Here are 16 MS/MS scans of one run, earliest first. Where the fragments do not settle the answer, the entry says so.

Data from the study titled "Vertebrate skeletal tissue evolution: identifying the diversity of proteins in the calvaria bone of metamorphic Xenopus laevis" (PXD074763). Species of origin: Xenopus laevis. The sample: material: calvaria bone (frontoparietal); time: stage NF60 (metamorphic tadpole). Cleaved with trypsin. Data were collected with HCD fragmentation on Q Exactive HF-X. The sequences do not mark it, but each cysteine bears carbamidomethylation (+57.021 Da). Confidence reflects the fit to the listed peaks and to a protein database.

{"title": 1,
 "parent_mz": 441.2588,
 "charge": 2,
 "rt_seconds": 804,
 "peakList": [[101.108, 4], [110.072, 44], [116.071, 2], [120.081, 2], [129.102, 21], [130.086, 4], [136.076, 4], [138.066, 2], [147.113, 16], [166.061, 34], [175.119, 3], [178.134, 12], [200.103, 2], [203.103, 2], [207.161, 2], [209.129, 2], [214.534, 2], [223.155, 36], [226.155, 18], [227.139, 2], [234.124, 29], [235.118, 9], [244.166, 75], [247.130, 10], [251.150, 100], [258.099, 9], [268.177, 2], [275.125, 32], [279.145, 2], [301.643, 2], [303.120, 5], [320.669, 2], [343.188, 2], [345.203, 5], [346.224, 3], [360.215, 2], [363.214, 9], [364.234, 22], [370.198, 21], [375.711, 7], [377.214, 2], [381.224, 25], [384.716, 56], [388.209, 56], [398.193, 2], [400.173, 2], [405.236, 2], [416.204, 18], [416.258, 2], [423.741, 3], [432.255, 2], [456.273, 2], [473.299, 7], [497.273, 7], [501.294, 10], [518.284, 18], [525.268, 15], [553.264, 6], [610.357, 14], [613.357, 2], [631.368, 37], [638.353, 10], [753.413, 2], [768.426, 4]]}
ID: LHLHHPK
Reliability: very strong
Modifications: none; Mass error: -0.1 ppm; Share of listed intensity explained: 76%; Measured neutral mass: 880.503 Da
What each peak is: b_2 251.150, y_2 244.166, internal HLH 388.209, y_6++ 384.716, immonium H 110.072, y_5 631.368, a_2 223.155, internal HH 275.125, y_3 381.224, b_3 364.234, y_1-H2O 129.102, y_4 518.284, y_2-H2O 226.155, y_1 147.113, internal HLHH 525.268, a_5 610.357, b_5 638.353, internal HH-CO 247.130, b_4 501.294, y_3-H2O 363.214, internal HP 235.118, a_4 473.299, y_1-NH3 130.086, y_6 768.426, immonium K 101.108, b_3-H2O 346.224, precursor-H2O++ 432.255, y_2-NH3 227.139

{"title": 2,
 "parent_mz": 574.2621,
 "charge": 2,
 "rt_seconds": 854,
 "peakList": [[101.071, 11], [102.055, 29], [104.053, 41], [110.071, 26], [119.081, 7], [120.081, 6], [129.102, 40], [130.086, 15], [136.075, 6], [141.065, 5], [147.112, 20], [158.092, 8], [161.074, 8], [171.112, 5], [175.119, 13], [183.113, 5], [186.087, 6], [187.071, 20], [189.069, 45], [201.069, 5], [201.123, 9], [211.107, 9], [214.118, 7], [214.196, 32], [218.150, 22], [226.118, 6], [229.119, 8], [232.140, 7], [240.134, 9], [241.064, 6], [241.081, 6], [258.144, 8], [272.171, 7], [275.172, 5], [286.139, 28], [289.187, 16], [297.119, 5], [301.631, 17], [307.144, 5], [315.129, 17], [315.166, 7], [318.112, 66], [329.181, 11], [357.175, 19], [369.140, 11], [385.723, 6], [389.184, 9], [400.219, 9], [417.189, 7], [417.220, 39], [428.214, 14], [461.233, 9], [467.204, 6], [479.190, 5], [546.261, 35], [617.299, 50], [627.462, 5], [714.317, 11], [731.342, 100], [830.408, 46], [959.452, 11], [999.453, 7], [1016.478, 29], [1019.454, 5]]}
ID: MGEVNAEGQGR
Reliability: very strong
Modifications: none; Mass error: +0.8 ppm; Share of listed intensity explained: 62%; Measured neutral mass: 1146.510 Da
What each peak is: y_7 731.342, b_3 318.112, y_6 617.299, y_8 830.408, b_2 189.069, immonium M 104.053, y_4 417.220, y_5 546.261, y_10 1016.478, immonium E 102.055, internal GEV 286.139, internal GE 187.071, internal NAE 315.129, y_1 175.119, y_9 959.452, y_7-NH3 714.317, immonium Q 101.071, internal EV-H2O 211.107, internal EV-CO 201.123, y_1-NH3 158.092, a_2 161.074, internal EV 229.119, y_10-NH3 999.453, y_2 232.140, internal VN 214.118, internal NA 186.087, internal NAE-H2O 297.119

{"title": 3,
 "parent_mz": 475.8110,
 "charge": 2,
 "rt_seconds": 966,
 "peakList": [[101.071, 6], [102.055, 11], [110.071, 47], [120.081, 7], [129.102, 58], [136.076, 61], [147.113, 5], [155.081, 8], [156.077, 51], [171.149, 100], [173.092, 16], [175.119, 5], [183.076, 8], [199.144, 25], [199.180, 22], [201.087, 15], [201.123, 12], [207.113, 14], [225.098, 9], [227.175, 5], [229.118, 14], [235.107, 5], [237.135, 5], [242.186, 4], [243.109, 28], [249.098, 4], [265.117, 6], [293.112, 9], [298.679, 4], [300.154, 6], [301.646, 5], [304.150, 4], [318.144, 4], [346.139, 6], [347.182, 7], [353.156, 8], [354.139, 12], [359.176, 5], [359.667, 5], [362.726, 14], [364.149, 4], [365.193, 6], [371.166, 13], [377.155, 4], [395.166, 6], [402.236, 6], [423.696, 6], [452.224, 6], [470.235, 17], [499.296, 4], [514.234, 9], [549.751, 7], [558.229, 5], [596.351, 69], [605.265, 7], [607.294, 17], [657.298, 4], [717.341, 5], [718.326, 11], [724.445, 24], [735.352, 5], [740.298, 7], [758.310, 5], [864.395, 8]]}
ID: IIKPINPR
Reliability: strong
Modifications: none; Mass error: +0.2 ppm; Share of listed intensity explained: 17%; Measured neutral mass: 949.607 Da
What each peak is: y_5 596.351, y_6 724.445, a_2 199.180, y_6++ 362.726, y_1 175.119, b_2 227.175, y_5++ 298.679, y_4 499.296

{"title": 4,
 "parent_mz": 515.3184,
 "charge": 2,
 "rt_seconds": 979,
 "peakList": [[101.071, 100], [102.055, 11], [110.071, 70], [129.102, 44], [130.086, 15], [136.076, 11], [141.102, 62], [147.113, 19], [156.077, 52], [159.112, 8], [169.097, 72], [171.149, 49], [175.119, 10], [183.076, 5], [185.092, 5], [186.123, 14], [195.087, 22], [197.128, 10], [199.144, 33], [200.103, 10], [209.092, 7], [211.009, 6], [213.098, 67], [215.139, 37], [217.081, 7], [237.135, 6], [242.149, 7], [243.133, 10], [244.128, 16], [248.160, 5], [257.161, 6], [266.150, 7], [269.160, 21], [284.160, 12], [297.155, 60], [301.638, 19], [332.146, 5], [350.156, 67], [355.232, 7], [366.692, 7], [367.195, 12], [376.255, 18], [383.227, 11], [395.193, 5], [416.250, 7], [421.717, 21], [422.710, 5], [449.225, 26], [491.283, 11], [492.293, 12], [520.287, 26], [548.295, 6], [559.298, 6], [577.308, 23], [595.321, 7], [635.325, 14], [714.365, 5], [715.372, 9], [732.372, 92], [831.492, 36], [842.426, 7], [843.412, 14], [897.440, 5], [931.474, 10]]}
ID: VVVGALN(+0.98)TKK
Reliability: moderate
Measured neutral mass: 1028.622 Da
What each peak is: a_2 171.149, y_1-H2O 129.102, y_8 831.492, b_2 199.144, y_1 147.113, y_3 376.255, y_1-NH3 130.086, y_4 491.283, y_8++ 416.250, b_4 355.232

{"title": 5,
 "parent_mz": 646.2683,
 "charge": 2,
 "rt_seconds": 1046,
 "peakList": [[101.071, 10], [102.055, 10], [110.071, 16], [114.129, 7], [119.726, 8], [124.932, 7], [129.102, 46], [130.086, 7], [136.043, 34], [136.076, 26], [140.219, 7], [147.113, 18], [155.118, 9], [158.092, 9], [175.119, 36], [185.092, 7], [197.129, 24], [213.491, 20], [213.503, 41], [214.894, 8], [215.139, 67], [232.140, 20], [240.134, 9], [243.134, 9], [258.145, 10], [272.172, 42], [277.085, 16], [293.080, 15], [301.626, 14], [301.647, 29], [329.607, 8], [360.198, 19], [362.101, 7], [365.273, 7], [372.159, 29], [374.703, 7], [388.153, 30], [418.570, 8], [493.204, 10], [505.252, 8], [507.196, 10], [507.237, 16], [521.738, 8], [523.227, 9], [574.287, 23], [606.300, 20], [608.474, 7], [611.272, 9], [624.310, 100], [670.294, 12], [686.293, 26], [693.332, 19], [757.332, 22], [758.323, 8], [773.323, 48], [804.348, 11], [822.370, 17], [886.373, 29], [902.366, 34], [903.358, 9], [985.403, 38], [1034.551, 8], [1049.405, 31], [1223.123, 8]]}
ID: ELM(+15.99)ESYM(+31.99)QGR
Reliability: strong
Modifications: oxidation on M3 and dioxidation on M7; Mass error: +0.0 ppm; Share of listed intensity explained: 34%; Measured neutral mass: 1290.522 Da
What each peak is: a_2 215.139, y_6 773.323, y_8-CH4SO 985.403, y_1 175.119, y_7 902.366, y_8 1049.405, b_3-H2O 372.159, y_5 686.293, immonium Y 136.076, y_2 232.140, y_3 360.198, immonium Q 101.071, a_1 102.055, b_2 243.134, y_1-NH3 158.092, y_4 523.227

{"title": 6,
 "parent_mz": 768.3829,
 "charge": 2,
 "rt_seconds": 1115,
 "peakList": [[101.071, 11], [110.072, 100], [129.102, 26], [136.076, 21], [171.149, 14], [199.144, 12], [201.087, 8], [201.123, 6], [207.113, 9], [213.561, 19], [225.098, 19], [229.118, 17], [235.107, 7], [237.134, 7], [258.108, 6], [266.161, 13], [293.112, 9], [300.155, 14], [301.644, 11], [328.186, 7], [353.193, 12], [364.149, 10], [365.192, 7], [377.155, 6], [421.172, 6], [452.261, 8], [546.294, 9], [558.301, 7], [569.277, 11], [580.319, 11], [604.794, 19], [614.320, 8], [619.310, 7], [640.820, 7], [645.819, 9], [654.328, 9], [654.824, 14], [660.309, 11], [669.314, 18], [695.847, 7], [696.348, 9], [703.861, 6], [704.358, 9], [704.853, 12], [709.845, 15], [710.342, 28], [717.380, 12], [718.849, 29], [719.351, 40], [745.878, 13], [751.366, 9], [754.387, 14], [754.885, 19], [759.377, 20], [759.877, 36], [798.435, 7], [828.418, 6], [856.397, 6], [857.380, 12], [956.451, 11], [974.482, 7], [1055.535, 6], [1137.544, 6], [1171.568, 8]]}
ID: unassigned
Measured neutral mass: 1534.751 Da

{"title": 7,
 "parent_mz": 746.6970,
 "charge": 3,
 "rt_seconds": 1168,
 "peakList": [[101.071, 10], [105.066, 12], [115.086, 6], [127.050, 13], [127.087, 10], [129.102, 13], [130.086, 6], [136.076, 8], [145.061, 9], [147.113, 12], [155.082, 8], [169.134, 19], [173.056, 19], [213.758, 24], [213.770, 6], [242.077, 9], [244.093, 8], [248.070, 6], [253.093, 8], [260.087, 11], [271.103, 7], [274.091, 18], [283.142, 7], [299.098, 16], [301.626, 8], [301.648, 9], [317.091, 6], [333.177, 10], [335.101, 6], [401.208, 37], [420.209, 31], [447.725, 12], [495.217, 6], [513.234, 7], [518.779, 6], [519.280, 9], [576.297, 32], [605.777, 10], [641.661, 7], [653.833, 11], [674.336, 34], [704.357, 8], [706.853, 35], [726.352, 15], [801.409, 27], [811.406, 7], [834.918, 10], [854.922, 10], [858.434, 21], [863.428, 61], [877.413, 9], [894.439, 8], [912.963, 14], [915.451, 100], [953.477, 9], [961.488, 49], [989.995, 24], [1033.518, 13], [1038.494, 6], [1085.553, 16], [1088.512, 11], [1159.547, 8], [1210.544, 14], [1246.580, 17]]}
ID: GDSGPVGRP(+15.99)GEQGIGGPQGVSGEK
Reliability: moderate
Measured neutral mass: 2237.069 Da
What each peak is: y_10 915.451, y_18++ 863.428, y_20++ 961.488, y_8++ 401.208, y_6 576.297, y_4 420.209, y_8 801.409, y_21++ 989.995, y_9 858.434, b_2 173.056, y_12 1085.553, b_4-H2O 299.098, b_8 726.352, y_19++ 912.963, b_13 1210.544, y_22++ 1033.518, y_1-H2O 129.102, y_1 147.113, b_3 260.087, y_3 333.177, y_18-NH3++ 854.922, b_13++ 605.777, immonium Q 101.071, y_17++ 834.918, internal GP-CO 127.087, b_3-H2O 242.077, y_5 519.280, a_2 145.061, internal GP 155.082, y_7 704.357, internal GPQ 283.142, b_6 513.234, b_6-H2O 495.217, y_1-NH3 130.086

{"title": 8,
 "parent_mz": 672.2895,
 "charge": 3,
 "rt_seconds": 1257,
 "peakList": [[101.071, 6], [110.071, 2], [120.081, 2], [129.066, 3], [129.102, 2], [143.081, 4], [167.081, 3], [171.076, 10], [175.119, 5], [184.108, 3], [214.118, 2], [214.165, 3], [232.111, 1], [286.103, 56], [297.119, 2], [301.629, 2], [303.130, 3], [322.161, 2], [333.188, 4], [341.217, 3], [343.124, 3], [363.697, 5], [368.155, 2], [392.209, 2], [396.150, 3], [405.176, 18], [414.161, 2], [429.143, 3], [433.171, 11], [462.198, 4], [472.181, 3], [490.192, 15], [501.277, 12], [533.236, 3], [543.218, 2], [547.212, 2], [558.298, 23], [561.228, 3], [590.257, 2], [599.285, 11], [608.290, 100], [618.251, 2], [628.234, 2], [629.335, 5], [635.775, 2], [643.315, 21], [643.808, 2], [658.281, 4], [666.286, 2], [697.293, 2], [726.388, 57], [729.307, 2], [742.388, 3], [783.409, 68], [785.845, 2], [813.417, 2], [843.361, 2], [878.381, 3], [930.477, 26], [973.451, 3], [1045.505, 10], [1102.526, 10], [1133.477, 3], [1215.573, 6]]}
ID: QMADIGEHCCAVPENQR
Reliability: strong
Modifications: only the fixed ones; Mass error: +0.6 ppm; Share of listed intensity explained: 10%; Measured neutral mass: 2013.847 Da
What each peak is: y_5 643.315, a_1 101.071, y_1 175.119, y_15++ 878.381, y_8 973.451, y_6 742.388, y_9 1133.477, b_4-NH3 429.143, immonium H 110.071, b_11-H2O++ 628.234, y_10++ 635.775, y_5++ 322.161, y_7 813.417, precursor-H2O+++ 666.286, a_2 232.111

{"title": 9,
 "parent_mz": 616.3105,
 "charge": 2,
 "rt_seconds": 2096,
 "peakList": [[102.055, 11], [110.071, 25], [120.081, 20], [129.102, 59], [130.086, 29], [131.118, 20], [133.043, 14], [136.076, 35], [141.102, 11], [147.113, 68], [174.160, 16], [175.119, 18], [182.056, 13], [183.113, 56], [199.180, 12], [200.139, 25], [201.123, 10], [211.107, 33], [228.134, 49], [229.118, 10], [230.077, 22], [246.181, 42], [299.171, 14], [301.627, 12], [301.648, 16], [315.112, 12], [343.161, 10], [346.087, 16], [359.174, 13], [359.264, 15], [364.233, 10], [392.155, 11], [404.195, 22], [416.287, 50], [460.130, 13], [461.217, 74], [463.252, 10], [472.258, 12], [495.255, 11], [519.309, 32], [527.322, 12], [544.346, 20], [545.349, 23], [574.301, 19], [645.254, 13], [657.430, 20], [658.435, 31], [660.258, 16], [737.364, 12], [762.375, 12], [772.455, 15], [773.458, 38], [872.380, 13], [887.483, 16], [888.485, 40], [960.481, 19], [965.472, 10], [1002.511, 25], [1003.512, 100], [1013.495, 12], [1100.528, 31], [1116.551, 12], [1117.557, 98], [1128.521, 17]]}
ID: LH(+15.99)LDYIGPCK
Reliability: moderate
Measured neutral mass: 1230.606 Da
What each peak is: y_4 461.217, y_1 147.113, y_1-H2O 129.102, immonium Y 136.076, y_9-H2O 1100.528, y_1-NH3 130.086, immonium H 110.071, y_3 404.195, y_5 574.301, immonium C(cam) 133.043, internal GPC 315.112, y_6 737.364, b_4 495.255, y_8 965.472

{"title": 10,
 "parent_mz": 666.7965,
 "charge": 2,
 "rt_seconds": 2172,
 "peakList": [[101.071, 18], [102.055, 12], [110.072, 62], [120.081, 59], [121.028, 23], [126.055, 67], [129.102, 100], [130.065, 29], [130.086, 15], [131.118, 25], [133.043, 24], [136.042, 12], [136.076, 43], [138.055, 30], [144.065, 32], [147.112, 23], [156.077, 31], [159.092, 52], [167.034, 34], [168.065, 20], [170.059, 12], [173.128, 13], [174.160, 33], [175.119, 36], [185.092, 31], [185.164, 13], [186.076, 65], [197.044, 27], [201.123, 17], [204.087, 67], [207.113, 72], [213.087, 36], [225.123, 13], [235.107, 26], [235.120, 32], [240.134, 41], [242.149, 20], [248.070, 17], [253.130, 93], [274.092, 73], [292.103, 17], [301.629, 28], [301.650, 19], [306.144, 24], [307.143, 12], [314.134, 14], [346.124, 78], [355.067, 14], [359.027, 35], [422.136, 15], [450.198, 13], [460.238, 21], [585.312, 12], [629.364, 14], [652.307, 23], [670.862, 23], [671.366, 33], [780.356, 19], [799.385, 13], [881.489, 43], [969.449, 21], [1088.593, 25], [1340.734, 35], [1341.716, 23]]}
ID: not identified
Measured neutral mass: 1331.578 Da

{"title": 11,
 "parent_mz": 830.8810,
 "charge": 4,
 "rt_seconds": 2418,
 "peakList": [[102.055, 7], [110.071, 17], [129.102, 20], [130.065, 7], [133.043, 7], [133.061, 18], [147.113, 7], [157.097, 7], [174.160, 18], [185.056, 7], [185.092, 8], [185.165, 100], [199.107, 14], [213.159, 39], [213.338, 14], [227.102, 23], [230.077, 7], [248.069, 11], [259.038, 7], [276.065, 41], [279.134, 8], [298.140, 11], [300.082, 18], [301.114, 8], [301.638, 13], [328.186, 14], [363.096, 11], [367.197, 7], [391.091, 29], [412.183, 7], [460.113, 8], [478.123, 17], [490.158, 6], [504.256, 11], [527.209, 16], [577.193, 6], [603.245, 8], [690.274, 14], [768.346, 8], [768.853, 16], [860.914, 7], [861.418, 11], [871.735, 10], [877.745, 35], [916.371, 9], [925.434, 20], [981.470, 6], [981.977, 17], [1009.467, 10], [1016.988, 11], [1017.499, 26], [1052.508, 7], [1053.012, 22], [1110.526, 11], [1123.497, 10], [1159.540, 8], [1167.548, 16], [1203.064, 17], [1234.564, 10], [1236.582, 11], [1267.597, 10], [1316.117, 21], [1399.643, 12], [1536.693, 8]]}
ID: IVDCDSPEANDAALEALHYINTNHH(+15.99)HGYK
Reliability: very weak
Other contenders: IVDCDSPEANDAALEALHYINTNH(+15.99)HHGYK - very weak
The doubt is over which residue is modified.
Measured neutral mass: 3319.495 Da
What each peak is, assuming the first: a_2 185.165, internal DC 276.065, b_2 213.159, y_23+++ 877.745, internal DCD 391.091, y_17++ 1017.499, internal PE 227.102, y_18++ 1053.012, y_23++ 1316.117, y_15++ 925.434, y_1-H2O 129.102, y_16++ 981.977, y_21++ 1203.064, internal DCDS 478.123, immonium H 110.071, internal PEAND 527.209, y_20++ 1167.548, y_12++ 768.853, b_6 690.274, b_3 328.186, internal PE-CO 199.107, y_11 1399.643, y_14++ M+1 861.418, internal DC-CO 248.069, internal PEA 298.140, y_4 504.256, y_10 1236.582, y_19++ 1110.526, internal CDS 363.096, y_9 1123.497, y_22++ 1267.597, y_8 1009.467, b_8 916.371, internal AND 301.114, y_12 1536.693, b_5 603.245, internal SP 185.092, immonium C(cam) 133.043, y_3 367.197, y_1 147.113, internal ND 230.077, y_14++ 860.914, internal SP-CO 157.097, immonium E 102.055, internal PEAN 412.183, internal VDCD 490.158

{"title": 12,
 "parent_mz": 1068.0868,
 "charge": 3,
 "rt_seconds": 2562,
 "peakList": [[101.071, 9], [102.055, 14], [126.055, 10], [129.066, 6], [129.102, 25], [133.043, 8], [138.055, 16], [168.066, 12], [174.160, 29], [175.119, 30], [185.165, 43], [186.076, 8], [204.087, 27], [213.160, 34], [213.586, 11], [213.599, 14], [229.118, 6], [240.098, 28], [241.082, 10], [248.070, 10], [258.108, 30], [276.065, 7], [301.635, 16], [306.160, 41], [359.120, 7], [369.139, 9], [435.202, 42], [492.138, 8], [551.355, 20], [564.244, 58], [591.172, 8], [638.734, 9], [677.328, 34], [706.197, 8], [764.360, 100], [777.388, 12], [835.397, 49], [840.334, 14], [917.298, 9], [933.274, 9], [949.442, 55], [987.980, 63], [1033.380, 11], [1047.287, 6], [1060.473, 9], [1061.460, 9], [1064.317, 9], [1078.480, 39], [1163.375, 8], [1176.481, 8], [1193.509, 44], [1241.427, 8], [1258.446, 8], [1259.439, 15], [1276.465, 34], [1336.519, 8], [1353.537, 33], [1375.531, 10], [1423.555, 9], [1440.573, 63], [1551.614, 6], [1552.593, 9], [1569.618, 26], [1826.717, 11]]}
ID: LVMDDNDDDNEVEQESCDENASLEEMR selected as M+1
Reliability: very strong
Modifications: only the fixed ones; Share of listed intensity explained: 73%; Organism: Xenopus laevis; Measured neutral mass: 3201.239 Da (M+1 peak)
What each peak is: y_6 764.360, y_12 1440.573, y_4 564.244, y_8 949.442, y_7 835.397, y_10 1193.509, a_2 185.165, y_3 435.202, y_2 306.160, y_9 1078.480, b_2 213.160, b_11 1276.465, y_5 677.328, y_11 1353.537, y_1 175.119, internal EQ 258.108, internal EQ-H2O 240.098, y_13 1569.618, b_11-NH3 1259.439, y_14-H2O++ 840.334, immonium E 102.055, b_9 1033.380, y_15 1826.717, internal SC 248.070, b_12 1375.531, y_12-NH3 1423.555, immonium Q 101.071, y_13-NH3 1552.593, y_9-H2O 1060.473, y_9-NH3 1061.460, b_11-H2O 1258.446, y_11-NH3 1336.519, immonium C(cam) 133.043, y_10-NH3 1176.481, internal ESCD 492.138, internal DNE 359.120, internal CD 276.065, y_13-H2O 1551.614, internal EV 229.118

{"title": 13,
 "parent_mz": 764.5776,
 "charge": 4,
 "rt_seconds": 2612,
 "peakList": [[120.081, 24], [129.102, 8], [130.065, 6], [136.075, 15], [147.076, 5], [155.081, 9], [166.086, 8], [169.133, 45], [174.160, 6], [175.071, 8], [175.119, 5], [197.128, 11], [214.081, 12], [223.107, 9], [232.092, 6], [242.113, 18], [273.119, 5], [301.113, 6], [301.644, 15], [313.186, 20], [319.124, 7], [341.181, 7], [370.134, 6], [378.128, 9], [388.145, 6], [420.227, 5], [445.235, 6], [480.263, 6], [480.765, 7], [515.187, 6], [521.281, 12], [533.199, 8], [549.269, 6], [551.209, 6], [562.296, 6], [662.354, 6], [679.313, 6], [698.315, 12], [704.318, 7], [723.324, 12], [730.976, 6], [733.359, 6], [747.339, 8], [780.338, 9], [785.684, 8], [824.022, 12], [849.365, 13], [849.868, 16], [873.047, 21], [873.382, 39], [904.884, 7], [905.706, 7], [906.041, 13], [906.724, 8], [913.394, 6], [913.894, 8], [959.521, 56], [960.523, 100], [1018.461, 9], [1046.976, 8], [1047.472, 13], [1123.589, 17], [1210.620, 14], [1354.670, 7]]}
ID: SGPVFDDFGPIQHDNS(+79.97)EEDRPDFQAR
Reliability: strong
Modifications: phosphorylation on S16; Mass error: +1.0 ppm; Share of listed intensity explained: 26%; Measured neutral mass: 3054.281 Da
What each peak is: immonium F 120.081, a_4 313.186, b_3 242.113, y_14-H3PO4++ M+1 849.868, y_18-H3PO4++ M+1 1047.472, y_22+++ M+1 906.041, y_14-H3PO4++ 849.365, y_4 521.281, y_12-H3PO4++ 723.324, y_17-H3PO4++ 1018.461, y_15-H3PO4++ M+1 913.894, y_18-H3PO4++ 1046.976, b_4 341.181, y_22+++ 905.706, y_15-H3PO4++ 913.394, y_18+++ 730.976, y_7++ 445.235, y_6 733.359, y_1 175.119

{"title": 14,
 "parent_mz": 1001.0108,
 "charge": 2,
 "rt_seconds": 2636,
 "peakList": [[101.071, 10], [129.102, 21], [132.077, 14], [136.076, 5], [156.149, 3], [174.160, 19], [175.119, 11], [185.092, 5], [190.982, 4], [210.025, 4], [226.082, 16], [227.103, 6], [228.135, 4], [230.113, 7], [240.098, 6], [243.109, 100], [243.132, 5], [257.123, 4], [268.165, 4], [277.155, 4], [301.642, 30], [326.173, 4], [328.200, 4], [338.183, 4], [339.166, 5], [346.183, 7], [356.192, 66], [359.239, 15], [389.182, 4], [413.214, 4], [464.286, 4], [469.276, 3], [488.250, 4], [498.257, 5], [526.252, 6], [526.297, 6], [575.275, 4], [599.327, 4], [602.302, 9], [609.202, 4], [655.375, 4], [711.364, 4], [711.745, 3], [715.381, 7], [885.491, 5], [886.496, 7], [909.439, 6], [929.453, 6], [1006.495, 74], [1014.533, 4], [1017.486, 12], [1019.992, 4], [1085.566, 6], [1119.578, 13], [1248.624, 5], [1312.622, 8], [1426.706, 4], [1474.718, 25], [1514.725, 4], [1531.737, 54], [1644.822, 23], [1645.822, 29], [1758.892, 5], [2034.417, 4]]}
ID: NQILGPEELPGQSYDAIR selected as M+1
Reliability: very strong
Modifications: none; Share of listed intensity explained: 65%; Measured neutral mass: 2000.007 Da (M+1 peak)
What each peak is: b_2 243.109, y_9 1006.495, b_3 356.192, y_14 1531.737, y_15 M+1 1645.822, y_13 1474.718, y_15 1644.822, b_2-NH3 226.082, y_3 359.239, y_10 1119.578, y_1 175.119, immonium Q 101.071, internal PE 227.103, b_5 526.297, y_8 909.439, y_11 1248.624, b_3-NH3 339.166, immonium Y 136.076, internal EL 243.132, internal LGP 268.165, b_3-H2O 338.183, a_3 328.200, b_4 469.276

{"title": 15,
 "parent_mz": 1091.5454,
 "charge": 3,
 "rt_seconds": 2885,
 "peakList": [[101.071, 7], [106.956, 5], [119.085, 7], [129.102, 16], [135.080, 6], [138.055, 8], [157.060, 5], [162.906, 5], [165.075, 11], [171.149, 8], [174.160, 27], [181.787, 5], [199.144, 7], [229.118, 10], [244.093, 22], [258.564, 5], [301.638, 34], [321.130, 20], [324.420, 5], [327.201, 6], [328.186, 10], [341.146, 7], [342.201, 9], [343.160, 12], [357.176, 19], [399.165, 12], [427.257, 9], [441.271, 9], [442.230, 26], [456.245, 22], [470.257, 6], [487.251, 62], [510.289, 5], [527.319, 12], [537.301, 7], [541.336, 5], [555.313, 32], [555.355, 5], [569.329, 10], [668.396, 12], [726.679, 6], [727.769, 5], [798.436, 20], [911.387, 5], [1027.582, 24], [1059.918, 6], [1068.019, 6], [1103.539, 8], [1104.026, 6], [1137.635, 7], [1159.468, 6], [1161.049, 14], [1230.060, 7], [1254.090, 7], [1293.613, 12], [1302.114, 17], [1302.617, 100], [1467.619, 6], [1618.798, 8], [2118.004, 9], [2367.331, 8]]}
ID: VVQDLIPWDAGTDSGVTYESPN(+0.98)KPTIPQDK selected as M+1
Reliability: moderate
Other contenders: VVQDLIPWDAGTDSGVTYESPNKPTIPQDK selected as M+2 - very weak
The extra dalton could be deamidation or an isotope peak.
Measured neutral mass: 3271.614 Da (M+1 peak)
What each peak is, assuming the first: y_24++ 1302.617, y_4 487.251, b_5 555.313, b_4 442.230, internal VQDL 456.245, internal QD 244.093, y_7 798.436, internal QDL 357.176, y_1-H2O 129.102, y_22++ 1161.049, internal VQD 343.160, internal PWD 399.165, a_5 527.319, b_6 668.396, y_24-H2O++ 1293.613, internal DL 229.118, y_20-NH3 2118.004, internal DLI 342.201, y_14 1618.798, y_21++ 1103.539, a_2 171.149, y_23++ 1254.090, b_2 199.144, immonium Q 101.071, internal PQD 341.146, b_5-H2O 537.301, y_20++ 1068.019, b_3 327.201

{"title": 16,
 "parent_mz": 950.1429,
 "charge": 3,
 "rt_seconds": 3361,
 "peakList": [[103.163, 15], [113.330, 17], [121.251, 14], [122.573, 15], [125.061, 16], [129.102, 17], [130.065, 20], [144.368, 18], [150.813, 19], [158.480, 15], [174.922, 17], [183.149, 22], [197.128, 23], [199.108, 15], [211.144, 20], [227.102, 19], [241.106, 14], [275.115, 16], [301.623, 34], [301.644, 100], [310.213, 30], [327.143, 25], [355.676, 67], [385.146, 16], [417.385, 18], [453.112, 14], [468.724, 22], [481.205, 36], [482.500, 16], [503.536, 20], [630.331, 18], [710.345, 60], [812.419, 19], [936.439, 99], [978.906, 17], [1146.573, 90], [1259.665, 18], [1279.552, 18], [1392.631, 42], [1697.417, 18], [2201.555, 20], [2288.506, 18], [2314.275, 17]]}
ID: IYDGEEWKEEIPVLPIPEPPEPDR selected as M+1
Reliability: strong
Modifications: none; Share of listed intensity explained: 40%; Organism: Xenopus laevis; Measured neutral mass: 2847.407 Da (M+1 peak)
What each peak is: y_8 936.439, y_10 1146.573, y_6++ 355.676, y_6 710.345, b_11 1392.631, internal IPV 310.213, y_8++ 468.724, b_10 1279.552, y_11 1259.665, y_11++ 630.331